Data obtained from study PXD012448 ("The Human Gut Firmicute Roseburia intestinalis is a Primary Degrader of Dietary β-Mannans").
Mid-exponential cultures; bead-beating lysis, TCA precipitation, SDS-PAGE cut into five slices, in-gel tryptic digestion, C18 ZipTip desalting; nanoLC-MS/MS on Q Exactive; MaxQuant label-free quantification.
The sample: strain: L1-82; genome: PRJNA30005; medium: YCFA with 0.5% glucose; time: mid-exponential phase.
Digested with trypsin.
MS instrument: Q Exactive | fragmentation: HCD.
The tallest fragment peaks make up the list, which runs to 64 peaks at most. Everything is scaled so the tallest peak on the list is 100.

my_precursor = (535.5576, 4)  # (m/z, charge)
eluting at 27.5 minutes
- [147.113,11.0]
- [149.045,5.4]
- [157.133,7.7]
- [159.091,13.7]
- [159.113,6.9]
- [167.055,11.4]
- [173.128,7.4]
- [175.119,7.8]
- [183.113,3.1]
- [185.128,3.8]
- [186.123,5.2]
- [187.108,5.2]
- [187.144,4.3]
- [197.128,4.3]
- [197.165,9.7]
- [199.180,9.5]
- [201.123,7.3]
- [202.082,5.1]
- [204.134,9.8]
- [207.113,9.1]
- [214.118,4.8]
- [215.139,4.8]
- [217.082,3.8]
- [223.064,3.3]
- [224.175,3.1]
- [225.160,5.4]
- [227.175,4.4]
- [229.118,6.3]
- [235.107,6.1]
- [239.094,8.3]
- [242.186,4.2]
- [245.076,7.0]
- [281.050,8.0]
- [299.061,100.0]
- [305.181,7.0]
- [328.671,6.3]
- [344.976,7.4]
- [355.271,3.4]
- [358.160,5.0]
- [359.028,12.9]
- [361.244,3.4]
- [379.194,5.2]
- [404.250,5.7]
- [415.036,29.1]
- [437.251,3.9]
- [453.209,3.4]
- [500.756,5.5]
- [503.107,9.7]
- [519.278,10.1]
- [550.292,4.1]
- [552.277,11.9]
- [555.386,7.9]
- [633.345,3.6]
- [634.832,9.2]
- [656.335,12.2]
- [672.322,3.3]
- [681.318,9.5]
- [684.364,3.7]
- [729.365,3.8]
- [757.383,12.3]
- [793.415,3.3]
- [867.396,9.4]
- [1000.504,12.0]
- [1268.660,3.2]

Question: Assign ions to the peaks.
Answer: {"y1 +K": 147.11, "y2 +G": 204.13, "y3 +T": 305.18, "y4 +V": 404.25, "y5 +D": 519.28, "y6 +H": 656.34, "y6^2+": 328.67, "y7 +T": 757.38, "y7^2+": 379.19, "y10 +GSV": 1000.50, "y10^2+": 500.76, "y11^2+ +V": 550.29, "y13^2+ +DE": 672.32, "y18^3+": 633.35, "b2 +KL": 242.19, "b3 +I": 355.27, "b5 +TV": 555.39, "y2-18": 186.12, "y2-17": 187.11, "b2-18": 224.18, "b2-17": 225.16, "internal LDE": 358.16, "internal VTHD": 453.21}

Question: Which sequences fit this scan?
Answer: KLITVKLDEVGSVTHDVTGK - firm

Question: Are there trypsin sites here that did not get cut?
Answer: It contains 2, located after K1 and K6.